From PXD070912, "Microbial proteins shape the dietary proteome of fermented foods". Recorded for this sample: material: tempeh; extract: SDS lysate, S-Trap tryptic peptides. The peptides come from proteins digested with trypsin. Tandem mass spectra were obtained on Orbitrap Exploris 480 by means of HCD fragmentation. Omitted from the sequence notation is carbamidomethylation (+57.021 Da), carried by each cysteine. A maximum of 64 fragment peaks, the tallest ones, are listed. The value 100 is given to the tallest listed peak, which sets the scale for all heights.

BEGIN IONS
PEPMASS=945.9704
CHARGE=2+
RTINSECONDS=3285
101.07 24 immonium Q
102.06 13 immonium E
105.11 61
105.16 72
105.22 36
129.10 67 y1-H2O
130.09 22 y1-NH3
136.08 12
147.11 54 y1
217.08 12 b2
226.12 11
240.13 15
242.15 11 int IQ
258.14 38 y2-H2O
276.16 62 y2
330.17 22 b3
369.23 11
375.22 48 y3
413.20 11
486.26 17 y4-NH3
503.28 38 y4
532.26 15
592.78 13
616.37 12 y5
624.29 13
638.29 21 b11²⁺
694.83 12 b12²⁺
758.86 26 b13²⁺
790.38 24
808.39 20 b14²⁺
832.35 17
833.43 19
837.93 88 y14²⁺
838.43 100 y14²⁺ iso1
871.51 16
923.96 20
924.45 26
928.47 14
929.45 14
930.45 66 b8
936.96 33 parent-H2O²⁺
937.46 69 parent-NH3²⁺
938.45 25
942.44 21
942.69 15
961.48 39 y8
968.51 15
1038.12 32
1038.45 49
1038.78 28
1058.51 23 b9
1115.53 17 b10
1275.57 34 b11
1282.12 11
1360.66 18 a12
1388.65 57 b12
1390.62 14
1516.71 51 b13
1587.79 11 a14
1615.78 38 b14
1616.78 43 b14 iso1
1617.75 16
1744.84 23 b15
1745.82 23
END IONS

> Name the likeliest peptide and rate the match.
TDLLSREDQGCIQVEK (confident, 99%)

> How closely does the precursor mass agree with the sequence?
+5.8 ppm, based on a calculated m/z of 945.9649.